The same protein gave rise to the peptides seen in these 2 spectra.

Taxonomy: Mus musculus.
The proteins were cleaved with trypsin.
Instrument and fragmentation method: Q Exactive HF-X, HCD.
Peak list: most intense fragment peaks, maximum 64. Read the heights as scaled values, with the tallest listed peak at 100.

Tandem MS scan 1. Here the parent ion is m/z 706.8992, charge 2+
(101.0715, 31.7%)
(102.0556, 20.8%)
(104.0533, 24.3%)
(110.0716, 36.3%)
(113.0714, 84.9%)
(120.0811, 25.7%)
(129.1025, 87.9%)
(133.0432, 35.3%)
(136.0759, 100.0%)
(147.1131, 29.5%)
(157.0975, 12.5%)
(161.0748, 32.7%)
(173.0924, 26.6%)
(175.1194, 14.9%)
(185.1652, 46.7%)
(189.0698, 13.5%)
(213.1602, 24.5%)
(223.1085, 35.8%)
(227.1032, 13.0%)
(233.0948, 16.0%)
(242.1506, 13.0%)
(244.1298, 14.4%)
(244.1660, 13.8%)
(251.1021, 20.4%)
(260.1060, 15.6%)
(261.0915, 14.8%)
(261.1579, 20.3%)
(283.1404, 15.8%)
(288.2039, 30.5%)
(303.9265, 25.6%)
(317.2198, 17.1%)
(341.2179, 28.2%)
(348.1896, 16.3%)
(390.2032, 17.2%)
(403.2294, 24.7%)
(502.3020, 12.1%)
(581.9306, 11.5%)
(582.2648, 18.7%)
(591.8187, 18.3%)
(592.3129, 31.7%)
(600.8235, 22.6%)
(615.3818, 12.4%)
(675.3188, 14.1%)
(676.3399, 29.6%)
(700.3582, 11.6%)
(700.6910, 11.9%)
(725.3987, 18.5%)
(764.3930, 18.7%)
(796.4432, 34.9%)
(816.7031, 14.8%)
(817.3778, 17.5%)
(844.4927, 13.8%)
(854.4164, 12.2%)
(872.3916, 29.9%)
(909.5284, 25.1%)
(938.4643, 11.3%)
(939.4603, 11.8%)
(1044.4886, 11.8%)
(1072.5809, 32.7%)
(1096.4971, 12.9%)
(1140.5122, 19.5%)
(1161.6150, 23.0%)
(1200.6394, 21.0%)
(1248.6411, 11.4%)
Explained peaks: 147.1131 (y1) | 244.1660 (y2) | 725.3987 (y7) | 1072.5809 (y10) | 1200.6394 (y11) | 600.8235 (y11²⁺) | 213.1602 (b2) | 341.2179 (b3) | 129.1025 (y1-H2O) | 390.2032 (y8-NH3²⁺) | 591.8187 (y11-H2O²⁺) | 592.3129 (y11-NH3²⁺) | 185.1652 (a2) | 348.1896 (internal YLA) | 101.0715 (imm. Q) | 110.0716 (imm. H) | 136.0759 (imm. Y)
Assignment: VIQYLAHVASSPK - firm, 99%

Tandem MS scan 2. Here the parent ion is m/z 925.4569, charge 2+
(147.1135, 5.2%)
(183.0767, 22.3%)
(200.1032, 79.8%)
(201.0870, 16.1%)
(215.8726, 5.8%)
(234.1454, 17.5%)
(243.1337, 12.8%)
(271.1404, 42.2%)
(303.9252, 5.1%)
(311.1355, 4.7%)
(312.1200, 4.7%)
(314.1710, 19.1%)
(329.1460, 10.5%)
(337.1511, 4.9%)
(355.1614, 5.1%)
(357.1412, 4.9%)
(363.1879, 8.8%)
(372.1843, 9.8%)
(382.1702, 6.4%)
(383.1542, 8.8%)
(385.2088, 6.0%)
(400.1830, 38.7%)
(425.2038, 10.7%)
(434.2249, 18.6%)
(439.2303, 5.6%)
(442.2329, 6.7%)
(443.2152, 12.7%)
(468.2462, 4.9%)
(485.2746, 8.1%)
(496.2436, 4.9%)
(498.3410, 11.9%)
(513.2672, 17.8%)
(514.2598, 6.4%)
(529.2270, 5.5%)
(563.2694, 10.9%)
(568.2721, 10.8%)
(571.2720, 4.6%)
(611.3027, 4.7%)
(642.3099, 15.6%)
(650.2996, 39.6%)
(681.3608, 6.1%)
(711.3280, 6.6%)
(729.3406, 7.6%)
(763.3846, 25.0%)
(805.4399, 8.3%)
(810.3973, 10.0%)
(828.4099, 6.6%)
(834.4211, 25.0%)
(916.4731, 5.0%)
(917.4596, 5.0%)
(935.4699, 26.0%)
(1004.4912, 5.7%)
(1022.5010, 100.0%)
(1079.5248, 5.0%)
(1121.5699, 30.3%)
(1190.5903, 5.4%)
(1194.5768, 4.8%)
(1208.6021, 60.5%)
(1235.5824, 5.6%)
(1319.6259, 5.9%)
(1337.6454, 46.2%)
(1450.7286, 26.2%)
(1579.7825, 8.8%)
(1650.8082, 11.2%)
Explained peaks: 147.1135 (y1) | 234.1454 (y2) | 363.1879 (y3) | 434.2249 (y4) | 563.2694 (y5) | 650.2996 (y6) | 763.3846 (y7) | 834.4211 (y8) | 935.4699 (y9) | 1022.5010 (y10) | 1121.5699 (y11) | 1208.6021 (y12) | 1337.6454 (y13) | 1450.7286 (y14) | 1579.7825 (y15) | 1650.8082 (y16) | 200.1032 (b2) | 271.1404 (b3) | 400.1830 (b4) | 513.2672 (b5) | 642.3099 (b6) | 729.3406 (b7) | 828.4099 (b8) | 917.4596 (y9-H2O) | 1004.4912 (y10-H2O) | 1190.5903 (y12-H2O) | 1319.6259 (y13-H2O) | 183.0767 (b2-NH3) | 382.1702 (b4-H2O) | 383.1542 (b4-NH3) | 496.2436 (b5-NH3) | 711.3280 (b7-H2O) | 810.3973 (b8-H2O) | 485.2746 (a5) | 201.0870 (internal AE) | 243.1337 (internal EL) | 311.1355 (internal QAE-H2O) | 314.1710 (internal AEL) | 329.1460 (internal QAE) | 442.2329 (internal QAEL) | 443.2152 (internal AELE)
Assignment: AQAELESVSTALSEAESK - firm, 99%

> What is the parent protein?
Myosin-14 (Myh14, Q6URW6).